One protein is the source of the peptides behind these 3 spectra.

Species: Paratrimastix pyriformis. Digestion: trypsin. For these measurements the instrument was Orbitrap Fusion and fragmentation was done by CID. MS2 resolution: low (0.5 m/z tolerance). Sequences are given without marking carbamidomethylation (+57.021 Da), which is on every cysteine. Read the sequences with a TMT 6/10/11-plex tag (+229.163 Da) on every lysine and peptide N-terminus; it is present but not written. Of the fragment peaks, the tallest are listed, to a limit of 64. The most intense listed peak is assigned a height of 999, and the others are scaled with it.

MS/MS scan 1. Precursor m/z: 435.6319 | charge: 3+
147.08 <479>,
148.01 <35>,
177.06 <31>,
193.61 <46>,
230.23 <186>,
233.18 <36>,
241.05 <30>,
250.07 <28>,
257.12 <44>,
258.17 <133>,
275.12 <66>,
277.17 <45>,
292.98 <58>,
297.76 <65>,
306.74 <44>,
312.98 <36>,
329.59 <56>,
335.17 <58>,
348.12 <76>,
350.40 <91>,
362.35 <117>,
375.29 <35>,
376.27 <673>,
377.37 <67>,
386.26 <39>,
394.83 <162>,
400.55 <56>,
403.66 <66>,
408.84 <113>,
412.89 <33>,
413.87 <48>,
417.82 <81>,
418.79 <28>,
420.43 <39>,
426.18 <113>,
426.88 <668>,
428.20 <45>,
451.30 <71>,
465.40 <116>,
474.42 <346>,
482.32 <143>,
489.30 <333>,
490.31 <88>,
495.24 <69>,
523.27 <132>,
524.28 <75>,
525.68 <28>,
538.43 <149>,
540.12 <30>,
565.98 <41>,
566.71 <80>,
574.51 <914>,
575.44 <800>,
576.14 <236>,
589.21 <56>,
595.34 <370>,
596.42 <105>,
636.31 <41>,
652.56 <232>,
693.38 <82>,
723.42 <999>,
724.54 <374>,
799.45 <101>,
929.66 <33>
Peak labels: [(376.27, "y1 +K"), (489.30, "y2 +L"), (636.31, "y3 +F"), (693.38, "y4 +G"), (386.26, "b1 +R"), (306.74, "b3²⁺ +LL"), (408.84, "b5²⁺ +GF"), (929.66, "b6 +L"), (465.40, "b6²⁺"), (482.32, "b2-NH3"), (595.34, "b3-NH3"), (377.37, "y1 isotope"), (490.31, "y2 isotope"), (596.42, "b3-NH3 isotope")]
Shortlist: {"RLLGFLK": 0.99}

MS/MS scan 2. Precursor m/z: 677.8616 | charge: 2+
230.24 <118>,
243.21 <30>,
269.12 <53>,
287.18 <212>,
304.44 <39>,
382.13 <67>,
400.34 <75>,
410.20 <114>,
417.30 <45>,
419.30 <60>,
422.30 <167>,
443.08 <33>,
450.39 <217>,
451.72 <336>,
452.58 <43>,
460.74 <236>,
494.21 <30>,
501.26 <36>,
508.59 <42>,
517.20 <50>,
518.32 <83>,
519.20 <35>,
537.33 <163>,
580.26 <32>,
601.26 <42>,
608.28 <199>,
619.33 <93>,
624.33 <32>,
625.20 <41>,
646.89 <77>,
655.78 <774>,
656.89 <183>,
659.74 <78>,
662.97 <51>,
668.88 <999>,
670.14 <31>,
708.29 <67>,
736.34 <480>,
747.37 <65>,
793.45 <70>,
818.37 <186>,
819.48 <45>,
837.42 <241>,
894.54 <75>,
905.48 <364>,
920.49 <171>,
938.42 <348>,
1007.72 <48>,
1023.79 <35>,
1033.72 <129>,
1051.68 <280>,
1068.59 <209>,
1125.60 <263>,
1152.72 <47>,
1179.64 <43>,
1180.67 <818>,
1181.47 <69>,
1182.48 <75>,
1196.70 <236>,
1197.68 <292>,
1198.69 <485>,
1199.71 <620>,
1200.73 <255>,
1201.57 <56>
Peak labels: [(417.30, "y3 +LER"), (518.32, "y4 +T"), (619.33, "y5 +T"), (747.37, "y6 +Q"), (818.37, "y7 +A"), (410.20, "y7²⁺"), (905.48, "y8 +S"), (1068.59, "y9 +Y"), (287.18, "b1 +G"), (450.39, "b2 +Y"), (537.33, "b3 +S"), (608.28, "b4 +A"), (736.34, "b5 +Q"), (837.42, "b6 +T"), (938.42, "b7 +T"), (1051.68, "b8 +L"), (1180.67, "b9 +E"), (400.34, "y3-NH3"), (501.26, "y4-NH3"), (601.26, "y5-H2O"), (920.49, "b7-H2O"), (1033.72, "b8-H2O"), (422.30, "a2"), (580.26, "a4"), (668.88, "precursor-H2O²⁺"), (1181.47, "b9 isotope")]
Shortlist: {"GYSAQTTLER": 0.99}

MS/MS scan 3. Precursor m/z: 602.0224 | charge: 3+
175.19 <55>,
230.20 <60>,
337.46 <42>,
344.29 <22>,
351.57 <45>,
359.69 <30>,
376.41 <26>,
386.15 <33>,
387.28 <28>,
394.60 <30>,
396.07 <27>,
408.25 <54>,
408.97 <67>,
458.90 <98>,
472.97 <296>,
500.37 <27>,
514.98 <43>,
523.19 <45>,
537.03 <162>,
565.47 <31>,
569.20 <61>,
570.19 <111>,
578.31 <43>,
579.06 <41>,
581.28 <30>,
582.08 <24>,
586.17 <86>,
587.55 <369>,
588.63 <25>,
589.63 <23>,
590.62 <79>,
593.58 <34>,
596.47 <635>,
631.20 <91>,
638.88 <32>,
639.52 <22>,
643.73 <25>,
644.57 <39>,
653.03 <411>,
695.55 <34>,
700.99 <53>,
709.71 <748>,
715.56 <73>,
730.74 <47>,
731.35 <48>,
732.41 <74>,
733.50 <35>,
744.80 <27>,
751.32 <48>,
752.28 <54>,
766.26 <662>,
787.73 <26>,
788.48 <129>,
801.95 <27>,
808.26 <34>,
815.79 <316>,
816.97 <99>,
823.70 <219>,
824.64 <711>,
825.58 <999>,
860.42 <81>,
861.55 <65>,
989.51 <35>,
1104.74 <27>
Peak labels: [(175.19, "y1 +R"), (500.37, "y4 +LLV"), (631.20, "y5 +M"), (732.41, "y6 +T"), (860.42, "y7 +Q"), (989.51, "y8 +E"), (344.29, "b1 +N"), (472.97, "b4²⁺ +KNE"), (537.03, "b5²⁺ +Q"), (587.55, "b6²⁺ +T"), (653.03, "b7²⁺ +M"), (709.71, "b8²⁺ +L"), (766.26, "b9²⁺ +L"), (815.79, "b10²⁺ +V"), (733.50, "y6 isotope")]
Shortlist: {"NKNEQTMLLVR": 0.99}

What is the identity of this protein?
Uridine kinase (PAPYR_9417, A0ABQ8UFN3).

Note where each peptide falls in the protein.
NKNEQTMLLVR (183-193), GYSAQTTLER (481-490), RLLGFLK (547-553).

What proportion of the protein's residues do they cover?
In residues: 28 of 615, or 5%.